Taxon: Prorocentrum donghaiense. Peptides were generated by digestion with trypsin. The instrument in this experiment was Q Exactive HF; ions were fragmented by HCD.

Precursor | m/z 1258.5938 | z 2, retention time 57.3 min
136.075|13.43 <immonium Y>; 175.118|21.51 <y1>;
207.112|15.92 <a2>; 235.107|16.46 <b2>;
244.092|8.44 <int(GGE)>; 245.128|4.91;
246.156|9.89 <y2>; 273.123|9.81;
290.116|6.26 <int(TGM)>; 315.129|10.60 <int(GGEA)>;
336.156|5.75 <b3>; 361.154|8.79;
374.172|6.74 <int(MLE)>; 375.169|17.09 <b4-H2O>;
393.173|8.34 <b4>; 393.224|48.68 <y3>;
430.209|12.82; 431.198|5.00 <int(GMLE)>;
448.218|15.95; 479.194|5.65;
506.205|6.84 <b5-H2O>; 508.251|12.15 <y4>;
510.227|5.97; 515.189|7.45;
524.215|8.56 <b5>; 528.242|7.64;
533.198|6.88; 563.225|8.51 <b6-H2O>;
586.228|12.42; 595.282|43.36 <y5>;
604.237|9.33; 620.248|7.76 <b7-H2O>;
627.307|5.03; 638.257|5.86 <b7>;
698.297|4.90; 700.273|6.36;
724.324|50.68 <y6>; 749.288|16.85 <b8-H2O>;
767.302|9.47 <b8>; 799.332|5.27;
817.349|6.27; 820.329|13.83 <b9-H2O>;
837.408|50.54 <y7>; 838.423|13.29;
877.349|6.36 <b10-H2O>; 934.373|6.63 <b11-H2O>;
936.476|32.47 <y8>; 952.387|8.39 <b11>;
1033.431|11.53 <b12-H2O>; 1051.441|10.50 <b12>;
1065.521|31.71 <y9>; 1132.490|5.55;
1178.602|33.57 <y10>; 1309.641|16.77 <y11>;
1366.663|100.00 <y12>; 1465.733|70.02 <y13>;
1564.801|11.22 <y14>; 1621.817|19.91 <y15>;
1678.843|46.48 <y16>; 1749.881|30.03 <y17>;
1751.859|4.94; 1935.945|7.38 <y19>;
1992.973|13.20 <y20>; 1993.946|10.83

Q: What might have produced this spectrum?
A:
  AYTGMGGEAGGVVGMLEVIESDFAR | 0.99

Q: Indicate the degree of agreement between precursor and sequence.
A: We calculate m/z 1258.5934, so the error is +0.3 ppm.

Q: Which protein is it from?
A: Uncharacterized protein (PCOR1329_LOCUS75424, A0ABN9XDU6, Prorocentrum cordatum), residues 543 to 567.

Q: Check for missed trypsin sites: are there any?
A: Missed cleavages: none.